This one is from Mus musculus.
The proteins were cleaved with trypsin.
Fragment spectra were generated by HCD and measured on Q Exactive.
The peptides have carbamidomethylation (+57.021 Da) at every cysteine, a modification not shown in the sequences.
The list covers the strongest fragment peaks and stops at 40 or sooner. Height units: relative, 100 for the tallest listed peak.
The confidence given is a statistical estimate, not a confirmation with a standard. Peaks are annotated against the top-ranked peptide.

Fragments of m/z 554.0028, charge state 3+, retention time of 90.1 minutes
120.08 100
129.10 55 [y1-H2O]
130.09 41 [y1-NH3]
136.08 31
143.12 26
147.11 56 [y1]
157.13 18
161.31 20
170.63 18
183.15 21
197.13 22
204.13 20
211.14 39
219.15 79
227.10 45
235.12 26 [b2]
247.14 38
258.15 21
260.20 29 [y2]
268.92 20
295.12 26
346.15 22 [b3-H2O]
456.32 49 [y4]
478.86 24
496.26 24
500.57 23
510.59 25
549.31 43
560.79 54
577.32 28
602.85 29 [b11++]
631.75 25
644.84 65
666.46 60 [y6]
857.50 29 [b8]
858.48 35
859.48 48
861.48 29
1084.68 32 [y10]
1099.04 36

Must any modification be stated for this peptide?
No.

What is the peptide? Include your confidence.
HPELVPLAHPLPVLK
Confidence in the match: firm, 99%

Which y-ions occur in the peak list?
y1, y2, y4, y6 and y10.

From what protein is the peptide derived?
Lactamase, beta-like 1 (Lactbl1, S4R213), residues 67 to 81.

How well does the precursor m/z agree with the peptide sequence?
theoretical_mz=554.0030; error=-0.4 ppm.

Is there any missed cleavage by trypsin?
No, none.